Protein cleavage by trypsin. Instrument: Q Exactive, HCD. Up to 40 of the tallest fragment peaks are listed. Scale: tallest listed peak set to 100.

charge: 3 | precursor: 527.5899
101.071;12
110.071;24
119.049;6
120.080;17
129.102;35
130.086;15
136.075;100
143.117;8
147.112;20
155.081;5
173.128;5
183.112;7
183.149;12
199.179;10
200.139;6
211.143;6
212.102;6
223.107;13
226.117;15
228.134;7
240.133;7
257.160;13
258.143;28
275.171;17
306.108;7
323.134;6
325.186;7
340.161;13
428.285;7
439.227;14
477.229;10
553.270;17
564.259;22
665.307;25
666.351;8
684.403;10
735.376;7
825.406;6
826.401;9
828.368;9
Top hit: NPQVNLSYTSSDQK
Conf.: 0.99
Monoisotopic mass: 1579.7478 Da
Precursor error: +0.0 ppm
Bond coverage: 11 of 13
Neutral mass: 1579.748 Da
Order taken from the database: N1-P2, S11-D12
Peak labels: imm Q = 101.071; y1-H2O = 129.102; y1-NH3 = 130.086; imm Y = 136.075; y1 = 147.112; int(QV-CO) = 200.139; b2 = 212.102; int(PQ) = 226.117; int(QV) = 228.134; y2-H2O = 257.160; y2-NH3 = 258.143; y2 = 275.171; b3-NH3 = 323.134; int(PQV) = 325.186; b3 = 340.161; b4 = 439.227; y4 = 477.229; b5 = 553.270; y5 = 564.259; y6 = 665.307; b6 = 666.351; b7-H2O = 735.376; y7 = 828.368